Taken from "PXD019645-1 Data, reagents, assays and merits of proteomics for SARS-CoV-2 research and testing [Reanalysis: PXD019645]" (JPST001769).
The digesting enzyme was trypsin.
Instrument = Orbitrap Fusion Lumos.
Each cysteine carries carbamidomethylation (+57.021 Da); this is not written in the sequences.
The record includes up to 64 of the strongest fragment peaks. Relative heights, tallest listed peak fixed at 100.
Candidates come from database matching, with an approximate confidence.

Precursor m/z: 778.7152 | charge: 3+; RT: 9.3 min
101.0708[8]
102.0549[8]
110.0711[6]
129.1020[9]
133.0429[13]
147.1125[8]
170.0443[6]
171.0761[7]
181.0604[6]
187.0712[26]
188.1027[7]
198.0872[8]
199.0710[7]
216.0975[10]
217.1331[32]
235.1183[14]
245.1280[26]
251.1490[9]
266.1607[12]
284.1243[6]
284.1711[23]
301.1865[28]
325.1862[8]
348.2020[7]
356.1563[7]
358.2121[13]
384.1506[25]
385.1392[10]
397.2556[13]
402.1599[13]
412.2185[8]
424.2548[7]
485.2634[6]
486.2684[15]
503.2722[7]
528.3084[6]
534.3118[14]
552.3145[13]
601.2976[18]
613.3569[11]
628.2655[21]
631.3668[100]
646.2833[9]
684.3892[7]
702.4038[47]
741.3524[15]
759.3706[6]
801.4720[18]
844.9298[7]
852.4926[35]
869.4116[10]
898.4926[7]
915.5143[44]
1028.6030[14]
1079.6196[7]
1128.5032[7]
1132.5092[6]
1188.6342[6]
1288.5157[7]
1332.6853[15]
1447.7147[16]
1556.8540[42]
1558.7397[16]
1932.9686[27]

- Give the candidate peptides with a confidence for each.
  QSGEPFLQDGSCINVAPHLHK
Assignment confidence: 0.99

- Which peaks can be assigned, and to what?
  y1 at 147.1125, y2 at 284.1711, y3 at 397.2556, y4 at 534.3118, y5 at 631.3668, y6 at 702.4038, y7 at 801.4720, y8 at 915.5143, y9 at 1028.6030, y10 at 1188.6342, y12 at 1332.6853, y13 at 1447.7147, y15 2+ at 844.9298, y17 at 1932.9686, b2 at 216.0975, b4 at 402.1599, b6 at 646.2833, b7 at 759.3706, y1-H2O at 129.1020, y2-H2O at 266.1607, y8-NH3 at 898.4926, y14-NH3 at 1558.7397, b2-H2O at 198.0872, b2-NH3 at 199.0710, b4-H2O at 384.1506, b4-NH3 at 385.1392, b6-H2O at 628.2655, b7-H2O at 741.3524, b8-H2O at 869.4116, b11-H2O at 1128.5032, b12-H2O at 1288.5157, a1 at 101.0708, a2 at 188.1027, internal-GE at 187.0712, internal-PF-CO at 217.1331, internal-PH at 235.1183, internal-PF at 245.1280, internal-HL at 251.1490, internal-GEP at 284.1243, internal-PHL at 348.2020, internal-PFL at 358.2121, internal-PHLH at 485.2634, internal-PFLQ at 486.2684, internal-PFLQD at 601.2976, imm E at 102.0549, imm H at 110.0711, imm C(cam) at 133.0429

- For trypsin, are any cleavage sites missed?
  No missed cleavages.

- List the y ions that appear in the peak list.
  y1, y2, y3, y4, y5, y6, y7, y8, y9, y10, y12, y13, y15 and y17.

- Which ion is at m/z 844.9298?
  The peak at m/z 844.9298 belongs to y15 2+, i.e. the last 15 residues (LQDGSCINVAPHLHK), charge 2+.

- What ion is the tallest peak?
  m/z 631.3668 is y5: the last 5 residues (PHLHK), charge 1+.